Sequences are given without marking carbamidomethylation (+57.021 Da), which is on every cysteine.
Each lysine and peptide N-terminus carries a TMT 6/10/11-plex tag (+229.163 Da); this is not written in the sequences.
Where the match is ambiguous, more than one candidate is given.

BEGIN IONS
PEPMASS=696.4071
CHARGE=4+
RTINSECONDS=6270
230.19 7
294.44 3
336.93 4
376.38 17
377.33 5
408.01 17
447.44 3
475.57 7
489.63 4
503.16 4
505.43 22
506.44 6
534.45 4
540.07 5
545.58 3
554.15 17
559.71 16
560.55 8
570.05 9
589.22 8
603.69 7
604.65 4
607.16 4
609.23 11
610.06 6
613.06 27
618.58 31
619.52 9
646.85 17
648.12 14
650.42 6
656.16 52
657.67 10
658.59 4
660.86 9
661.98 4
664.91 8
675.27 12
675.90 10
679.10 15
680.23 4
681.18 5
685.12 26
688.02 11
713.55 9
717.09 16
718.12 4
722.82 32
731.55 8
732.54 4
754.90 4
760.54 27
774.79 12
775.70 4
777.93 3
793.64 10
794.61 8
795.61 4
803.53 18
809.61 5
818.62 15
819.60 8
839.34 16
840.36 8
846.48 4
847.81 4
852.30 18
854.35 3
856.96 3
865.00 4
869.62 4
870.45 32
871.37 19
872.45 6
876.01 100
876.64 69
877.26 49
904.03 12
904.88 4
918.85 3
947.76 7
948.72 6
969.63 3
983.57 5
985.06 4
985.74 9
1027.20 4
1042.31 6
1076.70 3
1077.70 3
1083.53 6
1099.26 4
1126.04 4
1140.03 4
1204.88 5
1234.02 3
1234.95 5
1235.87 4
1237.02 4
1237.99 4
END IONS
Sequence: KLNYEENKEESLLEK - 99%
Modifications: only the fixed ones
Elemental formula: C113[13C]16H212N24[15N]4O38
Monoisotopic mass: 2781.5936 Da
Intensity explained: 38%
From protein: Structural maintenance of chromosomes protein 2 (SMC2, O95347)
Location: 467-481
Species: Homo sapiens
Measured neutral mass: 2781.599 Da
Order not fixed by the main ion series: K1-L2, Y4-E5
Ions assigned: 376.38 [y1]; 377.33 [y1 isotope]; 408.01 [b3^2]; 505.43 [y2]; 506.44 [y2 isotope]; 554.15 [b5^2]; 559.71 [a1 or y10^3]; 570.05 [b8^3]; 613.06 [b9^3]; 618.58 [y3]; 619.52 [y3 isotope]; 656.16 [b10^3]; 675.27 [b7^2]; 685.12 [b11^3]; 713.55 [y4-H2O]; 722.82 [b12^3]; 731.55 [y4]; 732.54 [y4 isotope]; 760.54 [b13^3]; 774.79 [y9^2]; 803.53 [b14^3]; 818.62 [y5]; 819.60 [y5 isotope]; 839.34 [y10^2]; 947.76 [y6]; 1042.31 [y13^2]; 1076.70 [y7]

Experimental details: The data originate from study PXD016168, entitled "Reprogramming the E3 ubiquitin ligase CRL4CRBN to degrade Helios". The sample derives from Homo sapiens. Proteins were cut into peptides with trypsin. Note that the data were acquired on Orbitrap Fusion Lumos with CID fragmentation. Fragments were measured at unit resolution, so match them within 0.5 m/z.